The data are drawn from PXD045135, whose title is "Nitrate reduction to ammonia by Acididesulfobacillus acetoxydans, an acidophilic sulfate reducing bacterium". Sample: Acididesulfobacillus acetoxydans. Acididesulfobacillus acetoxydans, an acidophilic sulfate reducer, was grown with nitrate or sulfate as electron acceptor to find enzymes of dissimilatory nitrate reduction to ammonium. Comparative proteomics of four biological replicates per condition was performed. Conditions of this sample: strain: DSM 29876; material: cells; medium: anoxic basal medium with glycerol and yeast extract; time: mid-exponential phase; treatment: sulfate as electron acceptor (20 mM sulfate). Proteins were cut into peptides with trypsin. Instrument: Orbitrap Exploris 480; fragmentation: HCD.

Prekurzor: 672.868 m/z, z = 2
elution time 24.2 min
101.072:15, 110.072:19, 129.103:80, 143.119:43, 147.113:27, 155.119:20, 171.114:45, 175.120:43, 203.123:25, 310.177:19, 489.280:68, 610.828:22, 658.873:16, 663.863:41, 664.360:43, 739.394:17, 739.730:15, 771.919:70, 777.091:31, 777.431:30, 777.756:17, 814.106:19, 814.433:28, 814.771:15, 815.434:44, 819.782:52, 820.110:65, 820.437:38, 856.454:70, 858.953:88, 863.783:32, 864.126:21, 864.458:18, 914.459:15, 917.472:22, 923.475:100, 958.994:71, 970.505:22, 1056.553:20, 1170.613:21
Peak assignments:
* 175.120 = y1
* 489.280 = y4
* 917.472 = y8
* 856.454 = b8
* 970.505 = b9
* 1170.613 = b11
* 1056.553 = y9-NH3
* 663.863 = p-H2O²⁺
* 664.360 = p-NH3²⁺
First choice: SAIREALDNLSR (prob. 90%)
Modifications: none
Formula: C55H97N19O20
Explained intensity: 24%
Bond coverage: 4 of 11
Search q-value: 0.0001
Species: Acididesulfobacillus acetoxydans
Neutral mass: 1343.721 Da
Order not shown by the fragments: S1-R4, E5-D8, L10-S11